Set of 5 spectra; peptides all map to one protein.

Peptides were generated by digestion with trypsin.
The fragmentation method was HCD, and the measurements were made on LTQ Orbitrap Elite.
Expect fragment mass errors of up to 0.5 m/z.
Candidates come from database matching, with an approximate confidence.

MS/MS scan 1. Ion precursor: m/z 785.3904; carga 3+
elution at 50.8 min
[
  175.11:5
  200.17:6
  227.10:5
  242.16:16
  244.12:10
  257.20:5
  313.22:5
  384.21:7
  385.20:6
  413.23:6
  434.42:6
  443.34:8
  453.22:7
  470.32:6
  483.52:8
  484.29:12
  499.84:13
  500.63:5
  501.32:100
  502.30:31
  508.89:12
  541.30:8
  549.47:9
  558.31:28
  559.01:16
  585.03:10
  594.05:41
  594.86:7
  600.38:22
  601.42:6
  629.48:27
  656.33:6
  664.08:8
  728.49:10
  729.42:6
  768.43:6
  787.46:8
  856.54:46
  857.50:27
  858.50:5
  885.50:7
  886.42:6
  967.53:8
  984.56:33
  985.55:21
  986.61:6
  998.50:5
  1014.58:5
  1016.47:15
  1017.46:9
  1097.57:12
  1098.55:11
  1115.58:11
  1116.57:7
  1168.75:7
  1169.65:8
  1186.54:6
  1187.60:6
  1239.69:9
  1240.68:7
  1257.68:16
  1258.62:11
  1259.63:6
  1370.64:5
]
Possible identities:
1. QDPEWQTMVAALQAGQVPTQR, probability 99%
Identified fragments:
- y4, 501.32
- y8, 856.54
- b10(2+), 594.05
- y9, 984.56
- y4 13C, 502.30
- b9(2+), 558.31
- y8 13C, 857.50
- b11(2+), 629.48
- y5, 600.38
- y9 13C, 985.55
- b11, 1257.68
- b8, 1016.47
- y10 or b9-H2O, 1097.57
- b8(2+), 508.89
- y4-NH3, 484.29
- b9, 1115.58
- b11 13C, 1258.62
- b2, 244.12
- y6, 728.49
- y11(2+) or b10-H2O(2+), 585.03
- y12, 1239.69
- y10(2+), 549.47
- b8 13C, 1017.46
- b4-NH3, 453.22
- y12 13C, 1240.68
- b7, 885.50
- y11, 1168.75
- b9 13C, 1116.57
- y5 13C, 601.42
- b5, 656.33
- b4, 470.32
- y7-NH3, 768.43
- y6 13C, 729.42
- b10, 1186.54
- a3, 313.22
- b2-NH3, 227.10
- b12, 1370.64
- y1, 175.11

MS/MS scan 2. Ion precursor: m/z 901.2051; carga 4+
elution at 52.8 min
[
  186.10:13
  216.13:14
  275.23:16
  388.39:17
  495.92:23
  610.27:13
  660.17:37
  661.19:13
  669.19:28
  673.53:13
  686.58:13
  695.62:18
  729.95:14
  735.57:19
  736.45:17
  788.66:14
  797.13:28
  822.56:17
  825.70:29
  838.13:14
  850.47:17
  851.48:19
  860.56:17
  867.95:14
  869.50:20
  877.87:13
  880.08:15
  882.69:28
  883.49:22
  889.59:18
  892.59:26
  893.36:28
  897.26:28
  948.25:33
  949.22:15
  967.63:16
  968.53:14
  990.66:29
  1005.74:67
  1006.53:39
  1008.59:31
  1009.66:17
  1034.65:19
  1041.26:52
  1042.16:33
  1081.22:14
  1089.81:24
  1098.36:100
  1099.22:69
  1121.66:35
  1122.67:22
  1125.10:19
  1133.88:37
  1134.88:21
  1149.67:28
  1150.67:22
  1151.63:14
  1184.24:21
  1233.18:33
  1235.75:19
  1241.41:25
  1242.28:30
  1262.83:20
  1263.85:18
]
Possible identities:
1. KYLLNSSTTINTANADMNSDNAIDAIDYALLKK, probability 99%
Identified fragments:
- y20(2+), 1098.36
- y18(2+), 1005.74
- y19(2+), 1041.26
- y21(2+), 1133.88
- b10, 1121.66
- y17(2+), 948.25
- b9, 1008.59
- y15(2+), 825.70
- y16(2+), 882.69
- b12(2+), 669.19
- b15(2+), 797.13
- y10, 1149.67
- y23(2+), 1241.41
- y10 13C, 1150.67
- b10 13C, 1122.67
- y22(2+), 1184.24
- y11, 1262.83
- y6, 735.57
- b11, 1235.75
- y9, 1034.65
- y11 13C, 1263.85
- b8-H2O, 889.59
- y7, 850.47
- b9 13C, 1009.66
- y3, 388.39
- y2, 275.23

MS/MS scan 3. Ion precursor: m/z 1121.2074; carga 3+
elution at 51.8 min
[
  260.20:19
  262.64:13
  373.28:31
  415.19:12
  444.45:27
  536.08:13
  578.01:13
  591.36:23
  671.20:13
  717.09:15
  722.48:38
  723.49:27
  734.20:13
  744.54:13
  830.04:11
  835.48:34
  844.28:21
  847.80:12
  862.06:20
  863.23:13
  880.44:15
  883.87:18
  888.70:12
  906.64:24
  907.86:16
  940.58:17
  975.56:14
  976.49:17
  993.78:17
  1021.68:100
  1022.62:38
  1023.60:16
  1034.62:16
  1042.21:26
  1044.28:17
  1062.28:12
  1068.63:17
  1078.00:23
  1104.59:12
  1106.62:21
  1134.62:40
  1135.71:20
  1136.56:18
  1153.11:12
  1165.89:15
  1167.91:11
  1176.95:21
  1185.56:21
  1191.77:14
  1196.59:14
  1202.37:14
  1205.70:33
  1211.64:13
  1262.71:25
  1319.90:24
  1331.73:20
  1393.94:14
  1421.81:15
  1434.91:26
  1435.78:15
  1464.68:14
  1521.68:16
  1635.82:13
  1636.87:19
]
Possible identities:
1. YLLNSSTTINTANADM[+15.9949]NSDNAIDAIDYALLK, probability 99%
Identified fragments:
- y9, 1021.68
- y10, 1134.62
- y9 13C, 1022.62
- y6, 722.48
- y7, 835.48
- y11, 1205.70
- y3, 373.28
- y4, 444.45
- y13, 1434.91
- y19(2+), 1042.21
- b12-NH3, 1262.71
- y8, 906.64
- y12, 1319.90
- b5, 591.36
- y20(2+), 1078.00
- y10 13C, 1135.71
- y2, 260.20
- y14, 1521.68
- y13 13C, 1435.78
- b8, 880.44
- b9-H2O, 975.56
- b13, 1393.94
- b14, 1464.68
- y15, 1635.82

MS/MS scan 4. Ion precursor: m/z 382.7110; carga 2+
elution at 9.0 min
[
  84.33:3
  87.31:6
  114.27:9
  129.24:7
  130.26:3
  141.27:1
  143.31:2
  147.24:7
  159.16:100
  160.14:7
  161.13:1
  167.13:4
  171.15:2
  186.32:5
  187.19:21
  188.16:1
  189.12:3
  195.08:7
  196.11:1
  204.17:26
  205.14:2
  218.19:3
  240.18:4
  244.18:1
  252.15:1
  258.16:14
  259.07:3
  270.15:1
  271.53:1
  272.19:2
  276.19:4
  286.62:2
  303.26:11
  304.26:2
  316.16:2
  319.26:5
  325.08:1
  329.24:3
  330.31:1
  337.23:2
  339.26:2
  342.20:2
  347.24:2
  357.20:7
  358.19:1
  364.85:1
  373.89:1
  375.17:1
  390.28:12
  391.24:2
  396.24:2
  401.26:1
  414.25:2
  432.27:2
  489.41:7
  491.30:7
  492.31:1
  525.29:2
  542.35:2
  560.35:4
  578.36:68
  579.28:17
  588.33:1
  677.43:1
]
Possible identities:
1. SVSTSVGK, probability 99%
Identified fragments:
- a2, 159.16
- y6, 578.36
- y2, 204.17
- b2, 187.19
- y6 13C, 579.28
- y4, 390.28
- y3, 303.26
- y1-H2O, 129.24
- b4-H2O, 357.20
- y1, 147.24
- y5, 491.30
- y6-H2O, 560.35
- a4, 347.24
- y4 13C, 391.24
- y5 13C, 492.31
- b4-H2O 13C, 358.19

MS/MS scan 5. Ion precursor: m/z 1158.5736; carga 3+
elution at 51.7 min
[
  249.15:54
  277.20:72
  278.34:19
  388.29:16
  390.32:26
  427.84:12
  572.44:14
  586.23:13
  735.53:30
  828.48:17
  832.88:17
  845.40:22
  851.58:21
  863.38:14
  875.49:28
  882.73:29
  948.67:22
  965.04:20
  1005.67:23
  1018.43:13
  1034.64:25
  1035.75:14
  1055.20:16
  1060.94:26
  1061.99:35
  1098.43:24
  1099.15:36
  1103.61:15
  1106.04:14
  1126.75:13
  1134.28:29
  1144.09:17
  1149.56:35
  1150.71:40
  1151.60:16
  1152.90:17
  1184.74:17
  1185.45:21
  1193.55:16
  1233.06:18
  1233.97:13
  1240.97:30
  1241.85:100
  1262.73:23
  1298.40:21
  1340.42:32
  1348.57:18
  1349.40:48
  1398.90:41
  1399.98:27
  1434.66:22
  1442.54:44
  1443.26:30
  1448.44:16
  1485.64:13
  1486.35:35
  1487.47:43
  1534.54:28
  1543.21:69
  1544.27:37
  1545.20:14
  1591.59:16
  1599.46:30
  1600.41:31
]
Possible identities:
1. YLLNSSTTINTANADMNSDNAIDAIDYALLKK, probability 99%
Identified fragments:
- b2, 277.20
- y29(2+), 1543.21
- a2, 249.15
- y27(2+), 1442.54
- b28(2+), 1487.47
- y26(2+), 1398.90
- b20-H2O(2+), 1061.99
- y10, 1149.56
- y6, 735.53
- y23(2+), 1240.97
- y30(2+), 1599.46
- y16(2+), 882.73
- b3, 390.32
- y9, 1034.64
- y20(2+) or y31-H2O(3+), 1098.43
- y18(2+), 1005.67
- y11, 1262.73
- y25(2+), 1348.57
- precursor-H2O(3+), 1152.90
- y3, 388.29
- b8-NH3, 863.38
- y5, 572.44
- y9 13C, 1035.75
- y28(2+), 1485.64

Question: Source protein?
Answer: Endoglucanase F (celCCF, P37698, Ruminiclostridium cellulolyticum).

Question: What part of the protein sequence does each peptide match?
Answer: SVSTSVGK (281-288), QDPEWQTMVAALQAGQVPTQR (615-635), KYLLNSSTTINTANADMNSDNAIDAIDYALLKK (684-716), YLLNSSTTINTANADMNSDNAIDAIDYALLK (685-715), YLLNSSTTINTANADMNSDNAIDAIDYALLKK (685-716).

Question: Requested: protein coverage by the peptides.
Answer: 9% of the protein: 62 of 722 residues.